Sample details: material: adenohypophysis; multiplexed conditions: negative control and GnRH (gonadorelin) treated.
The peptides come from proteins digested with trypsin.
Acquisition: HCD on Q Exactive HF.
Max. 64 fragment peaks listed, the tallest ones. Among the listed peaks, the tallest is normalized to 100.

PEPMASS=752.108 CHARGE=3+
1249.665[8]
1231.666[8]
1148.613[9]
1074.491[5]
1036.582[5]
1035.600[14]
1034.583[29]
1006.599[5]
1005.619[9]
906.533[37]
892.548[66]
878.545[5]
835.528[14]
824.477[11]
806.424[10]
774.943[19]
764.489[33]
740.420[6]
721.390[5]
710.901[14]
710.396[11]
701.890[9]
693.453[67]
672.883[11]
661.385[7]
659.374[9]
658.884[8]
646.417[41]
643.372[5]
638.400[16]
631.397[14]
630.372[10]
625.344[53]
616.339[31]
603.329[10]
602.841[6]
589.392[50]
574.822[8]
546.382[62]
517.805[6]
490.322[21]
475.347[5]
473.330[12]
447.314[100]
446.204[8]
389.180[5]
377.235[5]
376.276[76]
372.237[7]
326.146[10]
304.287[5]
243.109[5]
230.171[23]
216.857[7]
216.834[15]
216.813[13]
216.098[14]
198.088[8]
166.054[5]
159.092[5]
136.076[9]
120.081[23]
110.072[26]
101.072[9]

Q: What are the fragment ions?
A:
101.07 Imm-Q
120.08 Imm-F
136.08 Imm-Y
198.09 int NT-18
216.10 int NT
230.17 intact tag
243.11 int QN
376.28 y1
377.24 b1
389.18 int PYQ
446.20 int GPYQ
447.31 y2
490.32 b2
546.38 y3
589.39 b3
646.42 b4
693.45 y4
764.49 y5
835.53 y6
892.55 y7
906.53 b6
1005.62 y8
1006.60 a7
1034.58 b7
1148.61 b8
1231.67 b9-18
1249.67 b9

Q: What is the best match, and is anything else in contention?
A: {"[+229.1629]-FLVGPYQNTIGAAFVAK[+229.1629]": 0.99}

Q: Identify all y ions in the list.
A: y1, y2, y3, y4, y5, y6, y7 and y8.

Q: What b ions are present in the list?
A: b1, b2, b3, b4, b6, b7, b8 and b9.